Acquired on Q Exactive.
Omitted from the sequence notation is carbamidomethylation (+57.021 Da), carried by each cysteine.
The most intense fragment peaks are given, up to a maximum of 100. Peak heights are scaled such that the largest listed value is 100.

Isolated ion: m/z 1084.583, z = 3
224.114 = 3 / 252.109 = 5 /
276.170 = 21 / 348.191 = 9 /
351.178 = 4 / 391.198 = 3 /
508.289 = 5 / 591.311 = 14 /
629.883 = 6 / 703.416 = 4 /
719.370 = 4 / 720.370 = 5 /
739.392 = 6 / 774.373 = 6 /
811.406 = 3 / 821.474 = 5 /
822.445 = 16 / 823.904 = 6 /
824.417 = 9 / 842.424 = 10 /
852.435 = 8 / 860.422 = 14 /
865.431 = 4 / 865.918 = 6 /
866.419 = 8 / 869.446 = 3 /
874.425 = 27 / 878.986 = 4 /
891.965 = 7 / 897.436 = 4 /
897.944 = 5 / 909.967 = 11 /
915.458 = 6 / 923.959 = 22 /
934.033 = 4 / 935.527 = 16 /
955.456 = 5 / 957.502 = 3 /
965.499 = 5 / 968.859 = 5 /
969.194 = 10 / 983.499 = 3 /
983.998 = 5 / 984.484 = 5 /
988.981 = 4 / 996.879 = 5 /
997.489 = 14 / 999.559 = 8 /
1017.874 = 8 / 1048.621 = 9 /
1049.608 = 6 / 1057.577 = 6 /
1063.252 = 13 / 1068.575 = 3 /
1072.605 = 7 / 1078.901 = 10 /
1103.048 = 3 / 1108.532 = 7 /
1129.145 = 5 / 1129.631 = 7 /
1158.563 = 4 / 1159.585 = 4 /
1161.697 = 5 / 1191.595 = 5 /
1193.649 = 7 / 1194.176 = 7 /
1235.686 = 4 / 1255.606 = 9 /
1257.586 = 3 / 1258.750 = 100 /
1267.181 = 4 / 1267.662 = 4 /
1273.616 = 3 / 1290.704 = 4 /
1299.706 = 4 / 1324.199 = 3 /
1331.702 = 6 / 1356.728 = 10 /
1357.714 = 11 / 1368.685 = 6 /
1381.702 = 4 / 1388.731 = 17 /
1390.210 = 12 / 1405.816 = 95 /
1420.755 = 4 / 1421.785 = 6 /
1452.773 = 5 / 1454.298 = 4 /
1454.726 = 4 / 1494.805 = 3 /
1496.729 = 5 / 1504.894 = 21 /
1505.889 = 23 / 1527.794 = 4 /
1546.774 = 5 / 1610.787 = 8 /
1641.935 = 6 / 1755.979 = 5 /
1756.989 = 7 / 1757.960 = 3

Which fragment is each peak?
int. NH-CO (224.114) | int. NH (252.109) | int. FK (276.170) | b3 (348.191) | int. NHV (351.178) | int. FKD (391.198) | y4 (508.289) | b5 (591.311) | y11 2+ (629.883) | y12 2+ (703.416) | b6 (719.370) | y14 2+ (821.474) | y7 (822.445) | b14-H2O 2+ (865.431) | b14-NH3 2+ (865.918) | b14-NH3 2+ iso1 (866.419) | b14 2+ (874.425) | b15-NH3 2+ (915.458) | b15 2+ (923.959) | y8 (935.527) | y24 3+ (968.859) | y24 3+ iso1 (969.194) | b16-NH3 2+ (988.981) | b16 2+ (997.489) | y25 3+ (1017.874) | y9 (1048.621) | y9 iso1 (1049.608) | prec-CH4SO 3+ (1063.252) | y18 2+ (1072.605) | prec-NH3 3+ (1078.901) | b9 (1108.532) | y19 2+ (1129.145) | y19 2+ iso1 (1129.631) | y10 (1161.697) | b10-CH4SO (1191.595) | b10 (1255.606) | y11 (1258.750) | y21 2+ (1267.181) | y21 2+ iso1 (1267.662) | y23-CH4SO 2+ (1356.728) | b11 (1368.685) | y23 2+ (1388.731) | y12 (1405.816) | y24-CH4SO 2+ (1420.755) | y24 2+ (1452.773) | b12 (1496.729) | y13 (1504.894) | y13 iso1 (1505.889) | b13-CH4SO (1546.774) | b13 (1610.787) | y14 (1641.935) | y15 (1755.979) | y15 iso1 (1756.989)

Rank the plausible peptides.
SLFKDQM[+15.9949]ELFLQNHVFPLLLSNLGYLR
Posterior probability: 99%